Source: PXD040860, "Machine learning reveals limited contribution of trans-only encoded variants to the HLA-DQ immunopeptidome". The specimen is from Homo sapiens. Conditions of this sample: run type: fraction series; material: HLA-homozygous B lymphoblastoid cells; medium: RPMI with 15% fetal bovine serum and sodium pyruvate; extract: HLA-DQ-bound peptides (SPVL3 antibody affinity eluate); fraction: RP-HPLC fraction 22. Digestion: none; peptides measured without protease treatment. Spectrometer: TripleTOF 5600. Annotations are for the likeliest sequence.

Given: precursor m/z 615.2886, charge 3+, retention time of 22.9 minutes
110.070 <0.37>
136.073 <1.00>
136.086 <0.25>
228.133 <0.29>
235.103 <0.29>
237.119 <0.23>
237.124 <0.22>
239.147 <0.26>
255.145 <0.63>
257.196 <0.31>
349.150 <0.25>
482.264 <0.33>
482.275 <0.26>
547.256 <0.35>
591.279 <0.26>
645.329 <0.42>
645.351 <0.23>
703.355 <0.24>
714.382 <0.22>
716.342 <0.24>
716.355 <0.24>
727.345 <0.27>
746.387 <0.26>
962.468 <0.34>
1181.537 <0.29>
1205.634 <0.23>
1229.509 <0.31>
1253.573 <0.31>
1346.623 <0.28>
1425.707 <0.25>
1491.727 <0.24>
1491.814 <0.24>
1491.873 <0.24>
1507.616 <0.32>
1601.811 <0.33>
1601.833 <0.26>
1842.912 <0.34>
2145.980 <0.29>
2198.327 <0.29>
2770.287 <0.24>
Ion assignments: y2+ (255.145); y4+ (482.275); y5+ (645.329); y6+ (746.387); y8+ (962.468); y10+ (1253.573); y12++ (727.345); b3+ (228.133); b6+ (591.279); Imm-H (110.070); Imm-Y (136.073)
Best match: GGIYAEYQDTTYINHV
Estimated confidence: 99%
Chemical formula: C83H118N20O28
Monoisotopic mass: 1842.8424 Da
Precursor mass error: +0.8 ppm
Explained intensity: 36%
Protein match: Cathepsin Z (CTSZ, Q9UBR2)
Location: 227-242